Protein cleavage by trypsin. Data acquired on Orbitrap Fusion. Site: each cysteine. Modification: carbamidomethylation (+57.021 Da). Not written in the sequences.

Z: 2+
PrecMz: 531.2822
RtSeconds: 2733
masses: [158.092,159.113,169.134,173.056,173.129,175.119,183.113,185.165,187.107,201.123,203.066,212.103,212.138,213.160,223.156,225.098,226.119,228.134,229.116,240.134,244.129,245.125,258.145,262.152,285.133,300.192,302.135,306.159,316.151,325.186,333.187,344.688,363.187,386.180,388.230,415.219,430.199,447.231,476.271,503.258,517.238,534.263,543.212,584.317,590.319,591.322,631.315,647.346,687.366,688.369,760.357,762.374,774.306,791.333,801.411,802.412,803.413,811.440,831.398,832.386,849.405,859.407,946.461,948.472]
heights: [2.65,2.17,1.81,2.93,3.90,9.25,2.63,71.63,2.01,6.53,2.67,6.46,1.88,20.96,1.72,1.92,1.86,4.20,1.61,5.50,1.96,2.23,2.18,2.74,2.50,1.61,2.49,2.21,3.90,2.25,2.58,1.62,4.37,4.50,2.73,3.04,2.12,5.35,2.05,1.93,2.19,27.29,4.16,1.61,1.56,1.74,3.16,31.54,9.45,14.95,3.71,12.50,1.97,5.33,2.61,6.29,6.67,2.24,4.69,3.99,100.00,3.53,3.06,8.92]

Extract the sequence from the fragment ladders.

A neutral mass of 1060.550 Da follows from the precursor at m/z 531.2822 with charge 2+.

Starting from water plus a proton (19.018), the y series reads from the C-terminus:
y1 175.119: +156.101 = R
y2 262.152: +87.033 = S
y3 333.187: +71.035 = A
y4 447.231: +114.044 = N
y5 534.263: +87.032 = S
y6 647.346: +113.083 = L/I
y7 762.374: +115.028 = D
y8 849.405: +87.031 = S
y9 948.472: +99.067 = V
Last y -> MH+ (whole peptide): 113.09 = L/I

b series, N-terminal residue first, counted from a proton (1.007):
b2 213.160: +212.153 = possibly L/I + V
b3 300.192: +87.032 = S
b4 415.219: +115.027 = D

Matched to LVSDISNASR, 1060.551 Da calc. Caveat: nothing in these steps tells L from I.

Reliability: very high
Fragment annotation:
  158.09 y1-NH3
  159.11 int VS-CO
  173.13 int IS-CO
  175.12 y1
  183.11 int IS-H2O
  185.17 a2
  187.11 int VS
  201.12 int IS
  203.07 int SD
  213.16 b2
  229.12 int DI
  245.13 y2-NH3
  262.15 y2
  300.19 b3
  302.14 int VSD
  316.15 int SDI
  333.19 y3
  415.22 b4
  447.23 y4
  517.24 y5-NH3
  534.26 y5
  647.35 y6
  762.37 y7
  831.40 y8-H2O
  832.39 y8-NH3
  849.41 y8
  948.47 y9
Likely interfering peptide: GSINPNISEK [z=2] - b3 258.15, y3 363.19, y4 476.27, y6 687.37, y7 801.41